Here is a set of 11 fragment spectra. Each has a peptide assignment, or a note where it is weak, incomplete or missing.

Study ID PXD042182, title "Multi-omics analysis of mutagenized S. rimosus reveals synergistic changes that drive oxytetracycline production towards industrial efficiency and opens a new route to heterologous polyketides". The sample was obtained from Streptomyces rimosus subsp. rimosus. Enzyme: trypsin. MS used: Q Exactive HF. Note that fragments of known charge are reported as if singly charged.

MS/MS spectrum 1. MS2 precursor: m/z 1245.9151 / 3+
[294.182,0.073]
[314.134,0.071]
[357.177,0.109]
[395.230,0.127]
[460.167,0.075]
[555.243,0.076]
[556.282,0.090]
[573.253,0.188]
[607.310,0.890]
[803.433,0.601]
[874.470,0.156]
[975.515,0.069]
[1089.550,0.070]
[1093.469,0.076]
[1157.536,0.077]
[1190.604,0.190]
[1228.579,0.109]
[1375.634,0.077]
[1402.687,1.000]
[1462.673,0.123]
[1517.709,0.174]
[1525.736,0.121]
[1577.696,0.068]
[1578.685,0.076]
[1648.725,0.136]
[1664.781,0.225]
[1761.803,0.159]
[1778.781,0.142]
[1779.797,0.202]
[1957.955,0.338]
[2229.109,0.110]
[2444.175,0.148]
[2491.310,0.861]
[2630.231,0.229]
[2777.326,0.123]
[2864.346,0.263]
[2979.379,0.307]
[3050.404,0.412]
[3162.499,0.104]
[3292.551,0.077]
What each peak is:
294.182	y2 +FK
395.230	y3 +T
607.310	y5 +PD
803.433	y7 +PV
874.470	y8 +A
975.515	y9 +T
1089.550	y10 +N
1190.604	y11 +T
1402.687	y13 +PD
1517.709	y14 +D
1664.781	y15 +F
1957.955	y18 +PPV
2444.175	y22
2630.231	y24 +AD
2777.326	y25 +F
2864.346	y26 +S
2979.379	y27 +D
3050.404	y28 +A
3292.551	y30 +EL
573.253	b5
1778.781	b16
555.243	b5-H2O
314.134	int PDT
357.177	int NEL
460.167	int SENE
1779.797	b16 13C
Assignment: LSENELADSFADTDRNPPVFDPDTNTAPVPDTFK, almost certain, 99%
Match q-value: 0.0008
Order taken from the database: L1-N4, A11-D12, T13-N16, P17-V19, P22-D23, P28-V29, P30-D31, F33-K34

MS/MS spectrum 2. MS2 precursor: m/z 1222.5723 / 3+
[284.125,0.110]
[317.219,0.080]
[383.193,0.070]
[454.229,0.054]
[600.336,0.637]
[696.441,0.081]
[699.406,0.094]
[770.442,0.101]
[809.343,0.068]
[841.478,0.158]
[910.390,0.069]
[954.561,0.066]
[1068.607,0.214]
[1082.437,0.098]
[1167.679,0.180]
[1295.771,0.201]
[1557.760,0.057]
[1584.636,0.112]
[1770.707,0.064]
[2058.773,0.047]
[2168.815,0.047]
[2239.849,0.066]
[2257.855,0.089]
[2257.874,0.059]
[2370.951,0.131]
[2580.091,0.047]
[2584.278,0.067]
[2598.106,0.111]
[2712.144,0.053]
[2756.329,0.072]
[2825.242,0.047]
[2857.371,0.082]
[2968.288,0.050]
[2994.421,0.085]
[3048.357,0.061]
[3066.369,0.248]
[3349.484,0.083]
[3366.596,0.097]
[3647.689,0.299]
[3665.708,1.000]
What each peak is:
317.219	y3 +VAK
600.336	y6 +PAD
699.406	y7 +V
770.442	y8 +A
841.478	y9 +A
954.561	y10 +L
1068.607	y11 +N
1167.679	y12 +V
1295.771	y13 +K
2584.278	y26
2756.329	y28 +GD
2857.371	y29 +T
2994.421	y30 +H
3366.596	y34
809.343	b8
910.390	b9 +T
1082.437	b11 +GD
1584.636	b16
1770.707	b18 +GE
2257.855	b23
2370.951	b24 +I
2598.106	b26 +KV
2712.144	b27 +N
2825.242	b28 +L
3066.369	b31 +AAV
3349.484	b34 +PAD
2168.815	b22-H2O
2239.849	b23-H2O
2580.091	b26-H2O
3048.357	b31-H2O
3665.708	precursor
284.125	int PAD
383.193	int VPAD
454.229	int PADVA
Assignment: SPDGSVEHTGDNTTGEGEGDDEAIKVNLAAVPADVAK, highly likely, 90%
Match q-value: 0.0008
Order taken from the database: S1-D3, G4-E7, G10-D11, N12-E16, G17-E18, G19-A23, P32-D34, V35-K37

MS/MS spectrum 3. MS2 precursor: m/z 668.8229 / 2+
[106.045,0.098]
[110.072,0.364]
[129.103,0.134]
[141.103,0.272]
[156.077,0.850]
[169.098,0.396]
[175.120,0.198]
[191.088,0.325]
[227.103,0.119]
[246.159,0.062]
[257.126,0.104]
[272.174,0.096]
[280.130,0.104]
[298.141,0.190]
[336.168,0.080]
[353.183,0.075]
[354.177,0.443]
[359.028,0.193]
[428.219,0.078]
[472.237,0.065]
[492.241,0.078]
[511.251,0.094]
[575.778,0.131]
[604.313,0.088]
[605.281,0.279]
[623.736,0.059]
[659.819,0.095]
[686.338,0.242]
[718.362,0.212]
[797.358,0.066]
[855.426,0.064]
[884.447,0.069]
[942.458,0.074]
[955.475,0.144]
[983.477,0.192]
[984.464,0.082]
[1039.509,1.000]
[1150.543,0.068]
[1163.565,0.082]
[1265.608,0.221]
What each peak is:
156.077	y1 +H
257.126	y2 +T
354.177	y3 +P
605.281	y6 +GGH
718.362	y7 +L
855.426	y8 +H
428.219	y8(2+)
942.458	y9 +S
1039.509	y10 +P
1265.608	y12 +PE
169.098	b2 +AP
298.141	b3 +E
983.477	b10
492.241	b10(2+)
336.168	y3-H2O
511.251	y10-H2O(2+)
1150.543	y11-H2O
575.778	y11-H2O(2+)
280.130	b3-H2O
1163.565	b12-H2O
141.103	a2
955.475	a10
659.819	precursor-H2O(2+)
227.103	int PE
110.072	imm H
Assignment: APEPSHLGGHPTH, almost certain, 99%
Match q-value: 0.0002
Order taken from the database: G8-H10

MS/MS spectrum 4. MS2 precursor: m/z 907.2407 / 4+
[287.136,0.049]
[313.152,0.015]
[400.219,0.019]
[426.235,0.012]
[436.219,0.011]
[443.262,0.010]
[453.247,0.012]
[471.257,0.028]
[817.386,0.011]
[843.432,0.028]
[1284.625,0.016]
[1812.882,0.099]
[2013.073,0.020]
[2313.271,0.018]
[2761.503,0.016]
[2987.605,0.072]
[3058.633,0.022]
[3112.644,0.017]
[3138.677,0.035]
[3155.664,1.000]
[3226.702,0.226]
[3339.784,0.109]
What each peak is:
843.432	y8
2761.503	y29
2987.605	y31 +PE
3058.633	y32 +A
3155.664	y33 +P
3226.702	y34 +A
3339.784	y35 +L
287.136	b3 +TGQ
400.219	b4 +L
471.257	b5 +A
3138.677	y33-NH3
453.247	b5-H2O
443.262	a5
Assignment: TGQLAPAPETGTGRPGGSVRPVVTGLGVVAPNGLGTER, about even, 60% or none of these, about even, 40%

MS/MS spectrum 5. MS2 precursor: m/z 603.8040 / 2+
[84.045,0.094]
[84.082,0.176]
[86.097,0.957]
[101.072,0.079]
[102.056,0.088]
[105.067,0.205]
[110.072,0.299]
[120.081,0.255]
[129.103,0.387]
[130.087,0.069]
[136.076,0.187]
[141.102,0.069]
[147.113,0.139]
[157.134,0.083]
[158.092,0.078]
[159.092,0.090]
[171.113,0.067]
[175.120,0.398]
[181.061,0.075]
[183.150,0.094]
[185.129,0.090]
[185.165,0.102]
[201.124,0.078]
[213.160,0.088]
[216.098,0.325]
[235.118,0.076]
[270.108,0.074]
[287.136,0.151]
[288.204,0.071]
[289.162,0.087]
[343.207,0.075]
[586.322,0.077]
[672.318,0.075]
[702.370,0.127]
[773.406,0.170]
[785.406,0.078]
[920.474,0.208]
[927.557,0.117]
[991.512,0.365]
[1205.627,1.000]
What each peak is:
175.120	y1 +R
289.162	y2 +N
702.370	y5 +NLW
773.406	y6 +A
920.474	y7 +F
991.512	y8 +A
216.098	b2 +SQ
287.136	b3 +A
158.092	y1-NH3
270.108	b3-NH3
84.045	imm Q-NH3
86.097	imm L/I
101.072	imm Q
120.081	imm F
159.092	imm W
Assignment: SQAFANLWNR, almost certain, 99%
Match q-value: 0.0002
Order taken from the database: S1-Q2, N6-W8

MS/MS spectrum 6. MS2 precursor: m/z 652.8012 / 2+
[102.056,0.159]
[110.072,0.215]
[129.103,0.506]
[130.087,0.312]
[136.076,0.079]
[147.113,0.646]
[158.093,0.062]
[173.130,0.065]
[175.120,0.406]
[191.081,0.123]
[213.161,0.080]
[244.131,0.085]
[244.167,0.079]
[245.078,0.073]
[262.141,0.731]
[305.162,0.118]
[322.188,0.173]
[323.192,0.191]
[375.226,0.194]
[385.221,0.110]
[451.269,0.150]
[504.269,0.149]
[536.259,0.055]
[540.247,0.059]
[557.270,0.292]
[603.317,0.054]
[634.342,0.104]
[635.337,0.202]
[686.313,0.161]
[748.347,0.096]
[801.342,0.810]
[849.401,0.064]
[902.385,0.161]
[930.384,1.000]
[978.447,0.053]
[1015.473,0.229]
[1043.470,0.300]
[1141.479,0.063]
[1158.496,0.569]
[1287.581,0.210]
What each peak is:
147.113	y1 +K
262.141	y2 +D
375.226	y3 +L
504.269	y4 +E
385.221	b3 +RVE
557.270	b5 +GD
686.313	b6 +E
801.342	b7 +D
930.384	b8 +E
1043.470	b9 +L
1158.496	b10 +D
129.103	y1-H2O
130.087	y1-NH3
244.131	y2-H2O
902.385	y8-H2O
540.247	b5-NH3
1141.479	b10-NH3
1015.473	a9
245.078	int DE
102.056	imm E
Assignment: RVEGDEDELDK, almost certain, 99%
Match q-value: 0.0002
Order taken from the database: R1-E3, G4-D5

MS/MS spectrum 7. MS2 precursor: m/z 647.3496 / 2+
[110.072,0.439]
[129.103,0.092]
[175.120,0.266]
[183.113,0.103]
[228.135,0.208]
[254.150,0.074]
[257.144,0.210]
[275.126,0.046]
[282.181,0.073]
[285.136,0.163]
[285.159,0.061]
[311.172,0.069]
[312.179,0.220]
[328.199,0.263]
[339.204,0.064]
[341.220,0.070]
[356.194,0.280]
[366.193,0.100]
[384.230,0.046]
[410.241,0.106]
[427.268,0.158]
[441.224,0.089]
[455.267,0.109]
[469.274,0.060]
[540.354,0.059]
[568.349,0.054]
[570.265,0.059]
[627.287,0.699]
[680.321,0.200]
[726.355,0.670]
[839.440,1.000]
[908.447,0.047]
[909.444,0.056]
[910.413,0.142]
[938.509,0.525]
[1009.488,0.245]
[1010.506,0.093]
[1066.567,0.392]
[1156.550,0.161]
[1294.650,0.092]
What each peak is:
175.120	y1 +R
312.179	y2 +H
441.224	y3 +E
570.265	y4 +E
627.287	y5 +G
726.355	y6 +V
839.440	y7 +L
938.509	y8 +V
1066.567	y10 +GA
228.135	b3 +AGV
285.159	b4 +G
356.194	b5 +A
455.267	b6 +V
568.349	b7 +L
328.199	a5
427.268	a6
540.354	a7
341.220	int GAVL
110.072	imm H
Assignment: AGVGAVLVGEEHR, almost certain, 99%
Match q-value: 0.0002
Order taken from the database: A1-V3

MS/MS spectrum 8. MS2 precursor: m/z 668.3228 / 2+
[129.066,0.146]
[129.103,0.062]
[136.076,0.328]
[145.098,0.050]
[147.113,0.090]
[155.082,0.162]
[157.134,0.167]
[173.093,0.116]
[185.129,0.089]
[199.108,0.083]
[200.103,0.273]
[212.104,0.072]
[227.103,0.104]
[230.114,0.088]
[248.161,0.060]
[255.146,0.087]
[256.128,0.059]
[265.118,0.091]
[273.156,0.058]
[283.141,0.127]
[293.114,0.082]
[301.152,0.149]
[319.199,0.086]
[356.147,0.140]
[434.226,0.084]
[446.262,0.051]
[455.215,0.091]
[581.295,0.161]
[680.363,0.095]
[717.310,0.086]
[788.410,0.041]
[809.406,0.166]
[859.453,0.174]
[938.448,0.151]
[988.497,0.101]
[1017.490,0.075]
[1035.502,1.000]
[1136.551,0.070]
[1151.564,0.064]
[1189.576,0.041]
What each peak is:
147.113	y1 +K
248.161	y2 +T
319.199	y3 +A
434.226	y4 +D
581.295	y5 +F
680.363	y6 +V
809.406	y7 +E
938.448	y8 +E
1035.502	y9 +P
1136.551	y10 +T
129.066	b2 +AG
200.103	b3 +A
301.152	b4 +T
129.103	y1-H2O
1017.490	y9-H2O
1189.576	y11-H2O
283.141	b4-H2O
273.156	a4
145.098	int AT-CO
155.082	int AT-H2O
173.093	int AT
199.108	int TP
212.104	int GAT-H2O
227.103	int PE
230.114	int GAT
356.147	int PEE
455.215	int PEEV
717.310	int PEEVFD
Assignment: AGATPEEVFDATK, almost certain, 99%
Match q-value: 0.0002
Order taken from the database: A1-G2

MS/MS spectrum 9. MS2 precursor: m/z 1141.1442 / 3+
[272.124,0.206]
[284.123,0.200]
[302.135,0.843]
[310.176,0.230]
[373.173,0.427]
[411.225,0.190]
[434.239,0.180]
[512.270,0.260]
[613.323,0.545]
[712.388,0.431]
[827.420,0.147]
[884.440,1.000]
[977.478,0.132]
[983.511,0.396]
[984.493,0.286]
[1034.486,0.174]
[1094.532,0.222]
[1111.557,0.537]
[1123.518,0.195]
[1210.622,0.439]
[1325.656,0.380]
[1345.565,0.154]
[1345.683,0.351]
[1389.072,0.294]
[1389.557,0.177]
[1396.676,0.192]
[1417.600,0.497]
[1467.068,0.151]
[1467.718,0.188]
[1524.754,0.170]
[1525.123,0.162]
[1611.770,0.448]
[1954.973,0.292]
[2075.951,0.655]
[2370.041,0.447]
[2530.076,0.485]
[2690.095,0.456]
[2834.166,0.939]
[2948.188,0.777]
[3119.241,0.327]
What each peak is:
310.176	y2 +YK
411.225	y3 +T
512.270	y4 +T
613.323	y5 +T
712.388	y6 +V
827.420	y7 +D
884.440	y8 +G
983.511	y9 +V
1111.557	y10 +Q
1210.622	y11 +V
1325.656	y12 +D
1396.676	y13 +A
1467.718	y14 +A
1524.754	y15 +G
1611.770	y16 +S
2370.041	y23
2530.076	y24 +C(+57.02)
2690.095	y25 +C(+57.02)
1345.565	y25(2+)
1389.072	y26(2+) +S
2834.166	y27 +G
1417.600	y27(2+)
2948.188	y28 +N
1525.123	y29(2+) +T
302.135	b3 +TAE
373.173	b4 +A
1094.532	y10-NH3
284.123	b3-H2O
272.124	int AEA
Assignment: TAEATNGSC(+57.02)C(+57.02)SSEGTC(+57.02)HSGAADVQVGDVTTTYK, almost certain, 99%
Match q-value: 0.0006
Order taken from the database: T1-E3, S11-H17, Y32-K33

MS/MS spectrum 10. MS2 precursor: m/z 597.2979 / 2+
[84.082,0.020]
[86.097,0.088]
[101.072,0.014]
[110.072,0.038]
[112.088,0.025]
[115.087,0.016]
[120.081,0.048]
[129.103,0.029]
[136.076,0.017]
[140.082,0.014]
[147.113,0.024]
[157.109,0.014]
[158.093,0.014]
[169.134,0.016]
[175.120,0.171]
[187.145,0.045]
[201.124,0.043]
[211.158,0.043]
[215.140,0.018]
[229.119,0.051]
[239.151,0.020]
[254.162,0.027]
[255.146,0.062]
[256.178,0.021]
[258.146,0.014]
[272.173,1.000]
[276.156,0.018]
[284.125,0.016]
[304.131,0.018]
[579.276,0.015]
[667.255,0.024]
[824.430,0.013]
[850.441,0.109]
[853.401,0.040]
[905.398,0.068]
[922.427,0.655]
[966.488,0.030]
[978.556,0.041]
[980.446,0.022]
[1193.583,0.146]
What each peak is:
175.120	y1 +R
272.173	y2 +P
256.178	b2 +RV
922.427	b7
157.109	y1-H2O
158.093	y1-NH3
254.162	y2-H2O
255.146	y2-NH3
239.151	b2-NH3
905.398	b7-NH3
1193.583	precursor
667.255	int PC(+57.02)FFD
112.088	imm R-NH3
120.081	imm F
Assignment: RVPC(+57.02)FFDPR, highly likely, 90%
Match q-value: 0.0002
Order taken from the database: R1-V2, P3-D7

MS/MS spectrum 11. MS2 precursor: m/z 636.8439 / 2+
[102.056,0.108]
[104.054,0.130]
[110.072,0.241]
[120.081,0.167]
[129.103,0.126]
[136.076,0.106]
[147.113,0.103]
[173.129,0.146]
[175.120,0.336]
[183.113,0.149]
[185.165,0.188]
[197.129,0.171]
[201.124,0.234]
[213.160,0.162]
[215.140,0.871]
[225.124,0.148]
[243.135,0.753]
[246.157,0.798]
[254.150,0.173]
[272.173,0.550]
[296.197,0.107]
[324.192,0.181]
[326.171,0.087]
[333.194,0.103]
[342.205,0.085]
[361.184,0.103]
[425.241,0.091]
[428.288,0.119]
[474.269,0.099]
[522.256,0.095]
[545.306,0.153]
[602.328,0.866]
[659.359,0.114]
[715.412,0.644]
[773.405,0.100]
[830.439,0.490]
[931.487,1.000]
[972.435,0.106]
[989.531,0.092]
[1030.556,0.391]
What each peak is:
175.120	y1 +R
246.157	y2 +A
361.184	y3 +D
474.269	y4 +I
545.306	y5 +A
602.328	y6 +G
715.412	y7 +L
830.439	y8 +D
931.487	y9 +T
1030.556	y10 +V
243.135	b2 +EL
342.205	b3 +V
225.124	b2-H2O
324.192	b3-H2O
425.241	b4-H2O
102.056	a1
215.140	a2
173.129	int VT-CO
183.113	int VT-H2O
185.165	int LV-CO
201.124	int VT
213.160	int LV
Assignment: ELVTDLGAIDAR, almost certain, 99%
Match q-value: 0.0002
Order taken from the database: E1-L2